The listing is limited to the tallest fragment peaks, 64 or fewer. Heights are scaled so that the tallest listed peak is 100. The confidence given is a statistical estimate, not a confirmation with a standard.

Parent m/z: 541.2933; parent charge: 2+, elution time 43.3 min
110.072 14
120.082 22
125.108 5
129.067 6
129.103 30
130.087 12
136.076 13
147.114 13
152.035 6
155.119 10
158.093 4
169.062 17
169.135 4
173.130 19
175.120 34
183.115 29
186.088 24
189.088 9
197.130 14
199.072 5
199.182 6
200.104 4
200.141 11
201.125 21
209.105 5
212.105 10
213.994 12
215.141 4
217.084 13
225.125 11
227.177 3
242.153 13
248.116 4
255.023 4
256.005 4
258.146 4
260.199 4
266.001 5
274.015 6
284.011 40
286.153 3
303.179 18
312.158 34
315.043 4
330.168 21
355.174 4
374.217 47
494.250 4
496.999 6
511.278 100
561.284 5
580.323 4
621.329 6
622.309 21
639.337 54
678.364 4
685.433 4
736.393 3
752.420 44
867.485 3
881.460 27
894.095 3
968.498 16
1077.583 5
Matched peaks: y1+ +R 175.120, y2+ +Q 303.179, y3+ +A 374.217, y4+ +H 511.278, y5+ +Q 639.337, y6+ +L 752.420, y7+ +E 881.460, y8+ +S 968.498, b2+ +LS 201.125, b3+ +E 330.168, y1-NH3+ 158.093, y2-NH3+ 286.153, y4-NH3+ 494.250, y5-NH3+ 622.309, b2-H2O+ 183.115, b3-H2O+ 312.158, a2+ 173.130, SE-CO internal 189.088, SE-H2O internal 199.072, AQ internal 200.104, HA internal 209.105, SE internal 217.084, LQ internal 242.153, imm. H 110.072
Top candidate: LSELQHAQR (secure, 99%)
Modifications: none
Calculated mass: 1080.5676 Da
Mass error: +4.1 ppm
Bond coverage: 8 of 8
From protein: Guanylate-binding protein 5 (GBP5, Q96PP8)
Protein positions: 567-575
Measured neutral mass: 1080.572 Da
Order not shown by the fragments: none

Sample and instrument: Source species: Homo sapiens. The experiment used HCD for fragmentation.